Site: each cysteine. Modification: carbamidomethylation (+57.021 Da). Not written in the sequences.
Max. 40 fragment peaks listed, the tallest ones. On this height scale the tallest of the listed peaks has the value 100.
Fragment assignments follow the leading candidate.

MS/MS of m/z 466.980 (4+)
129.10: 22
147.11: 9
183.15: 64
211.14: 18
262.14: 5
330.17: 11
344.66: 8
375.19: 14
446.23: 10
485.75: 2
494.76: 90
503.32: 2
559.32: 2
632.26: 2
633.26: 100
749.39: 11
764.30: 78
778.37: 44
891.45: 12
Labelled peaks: 633.26 (b5); 494.76 (y8++); 764.30 (b6); 183.15 (internal-LP-CO); 778.37 (y6); 129.10 (y1-H2O); 211.14 (internal-LP); 891.45 (y7); 330.17 (y8+++); 446.23 (y7++); 147.11 (y1); 262.14 (y2); 485.75 (y8-H2O++); 503.32 (y4)
Candidate: MRTEDMLPICDKLDK - 99%
Elemental formula: C77H133N21O26S3
Bond coverage: 8 of 14
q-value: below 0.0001
Order not fixed by the main ion series: M1-D5, C10-D11, K12-L13

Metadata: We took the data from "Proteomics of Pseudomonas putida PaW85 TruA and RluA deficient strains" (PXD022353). Organism of origin: Pseudomonas putida KT2440. The protease used was trypsin. Instrument = LTQ Orbitrap XL.